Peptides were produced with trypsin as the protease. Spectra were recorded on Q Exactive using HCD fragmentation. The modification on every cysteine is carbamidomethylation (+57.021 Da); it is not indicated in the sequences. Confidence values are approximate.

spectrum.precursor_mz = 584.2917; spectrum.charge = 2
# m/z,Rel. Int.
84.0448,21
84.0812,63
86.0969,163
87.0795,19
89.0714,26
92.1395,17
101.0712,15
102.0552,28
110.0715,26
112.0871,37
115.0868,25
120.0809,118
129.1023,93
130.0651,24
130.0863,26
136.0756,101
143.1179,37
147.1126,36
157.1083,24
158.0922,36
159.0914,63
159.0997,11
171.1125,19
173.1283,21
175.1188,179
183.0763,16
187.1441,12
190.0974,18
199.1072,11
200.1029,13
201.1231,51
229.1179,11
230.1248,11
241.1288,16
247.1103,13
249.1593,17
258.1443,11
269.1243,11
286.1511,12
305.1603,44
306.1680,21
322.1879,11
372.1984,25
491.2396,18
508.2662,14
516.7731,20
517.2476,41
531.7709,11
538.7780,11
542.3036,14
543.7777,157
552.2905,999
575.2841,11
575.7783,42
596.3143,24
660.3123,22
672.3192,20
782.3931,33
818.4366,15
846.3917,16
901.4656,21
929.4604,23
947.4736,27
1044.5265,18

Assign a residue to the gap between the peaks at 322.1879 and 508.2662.
The separation is 186.0783, consistent with tryptophan (W) at residue mass 186.0793.

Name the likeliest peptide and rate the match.
RENM(ox)LWFR (confidence 99%)

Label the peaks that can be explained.
84.0448 imm(E-H2O), 86.0969 imm(L/I), 102.0552 imm(E), 112.0871 imm(R-NH3), 120.0809 imm(F), 157.1083 y1-H2O, 158.0922 y1-NH3, 159.0914 imm(W), 175.1188 y1, 269.1243 b2-NH3, 286.1511 b2, 305.1603 y2-NH3, 322.1879 y2, 372.1984 a3, 491.2396 y3-NH3, 508.2662 y3, 552.2905 precursor-CH4SO++, 575.2841 precursor-H2O++, 575.7783 precursor-NH3++, 596.3143 b5-CH4SO, 660.3123 b5, 782.3931 b6-CH4SO, 846.3917 b6, 929.4604 b7-CH4SO, 947.4736 y7-CH4SO

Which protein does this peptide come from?
Aldehyde-alcohol dehydrogenase (Cthe_0423, A3DCI2, Acetivibrio thermocellus), residues 454 to 461 (not unique: other genes encoding it, 1).

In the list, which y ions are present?
y1, y2 and y3.